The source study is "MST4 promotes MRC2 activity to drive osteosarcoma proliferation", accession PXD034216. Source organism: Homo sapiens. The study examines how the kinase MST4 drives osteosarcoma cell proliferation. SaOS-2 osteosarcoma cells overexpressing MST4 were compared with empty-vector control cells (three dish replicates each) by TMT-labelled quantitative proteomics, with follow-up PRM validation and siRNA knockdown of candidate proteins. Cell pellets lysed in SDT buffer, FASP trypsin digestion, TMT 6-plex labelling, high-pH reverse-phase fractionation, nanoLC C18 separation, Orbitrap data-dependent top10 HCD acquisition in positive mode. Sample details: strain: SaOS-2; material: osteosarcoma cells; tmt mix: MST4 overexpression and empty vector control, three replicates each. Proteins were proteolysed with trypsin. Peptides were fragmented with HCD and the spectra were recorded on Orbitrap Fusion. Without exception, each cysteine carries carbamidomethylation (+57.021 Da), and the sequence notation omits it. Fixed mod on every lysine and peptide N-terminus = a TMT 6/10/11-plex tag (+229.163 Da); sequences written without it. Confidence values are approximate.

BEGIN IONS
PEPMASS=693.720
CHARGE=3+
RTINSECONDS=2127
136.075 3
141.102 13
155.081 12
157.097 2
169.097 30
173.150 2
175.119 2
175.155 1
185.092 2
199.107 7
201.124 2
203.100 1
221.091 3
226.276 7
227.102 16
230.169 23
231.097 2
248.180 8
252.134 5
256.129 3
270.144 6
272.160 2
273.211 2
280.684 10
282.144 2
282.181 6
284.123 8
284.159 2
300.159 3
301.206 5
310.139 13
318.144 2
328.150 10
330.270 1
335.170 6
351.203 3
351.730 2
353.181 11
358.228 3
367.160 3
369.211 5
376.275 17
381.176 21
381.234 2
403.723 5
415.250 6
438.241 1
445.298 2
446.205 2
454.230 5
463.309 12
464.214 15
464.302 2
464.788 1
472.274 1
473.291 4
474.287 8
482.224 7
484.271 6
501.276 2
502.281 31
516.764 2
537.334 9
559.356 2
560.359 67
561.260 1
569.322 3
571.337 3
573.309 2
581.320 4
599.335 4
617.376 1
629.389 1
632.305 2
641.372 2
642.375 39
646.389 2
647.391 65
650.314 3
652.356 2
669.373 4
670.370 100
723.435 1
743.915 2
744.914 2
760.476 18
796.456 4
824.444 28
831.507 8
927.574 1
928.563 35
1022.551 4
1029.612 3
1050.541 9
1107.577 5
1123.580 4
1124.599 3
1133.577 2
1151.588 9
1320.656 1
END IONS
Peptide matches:
* AGGSPAPGPETPAISPSK, firm, 99%
Chemical formula: C86[13C]8H153N21[15N]2O29
Explained intensity: 83%
Backbone bonds with an ion: 15 of 17
Protein: Deoxyuridine 5'-triphosphate nucleotidohydrolase, mitochondrial (DUT, P33316)
Taxon: Homo sapiens
Measured neutral mass: 2078.138 Da
Residues the ladder does not order: P7-G8, P9-E10
Fragment ions: y(1) (376.275) | y(2) (463.309) | y(3) (560.359) | y(3)(2+) (280.684) | y(4) (647.391) | y(5) (760.476) | y(6) (831.507) | y(7) (928.563) | y(7)(2+) (464.788) | y(8) (1029.612) | b(1) (301.206) | b(2) (358.228) | b(3) (415.250) | b(4) (502.281) | b(5) (599.335) | b(6) (670.370) | b(8) (824.444) | b(10) (1050.541) | b(11) (1151.588) | y(2)-H2O (445.298) | b(4)-H2O (484.271) | b(5)-H2O (581.320) | b(6)-H2O (652.356) | b(11)-H2O (1133.577) | a(1) (273.211) | a(4) (474.287) | a(5) (571.337) | a(6) (642.375) | a(10) (1022.551) | internal PA-CO (141.102) | internal PG (155.081) | internal SP-CO (157.097) | internal PA (169.097) | internal SP (185.092) | internal TP (199.107) | internal IS (201.124) | internal PE (227.102) | internal ET (231.097) | internal PGP (252.134) | internal SPA (256.129) | internal TPA (270.144) | internal AIS (272.160) | internal PAI (282.181) | internal GPE (284.123) | internal PET-H2O (310.139) | internal PET (328.150) | internal SPAP (353.181) | internal PAIS (369.211) | internal PGPE (381.176) | internal PGPET (482.224) | intact tag (230.169)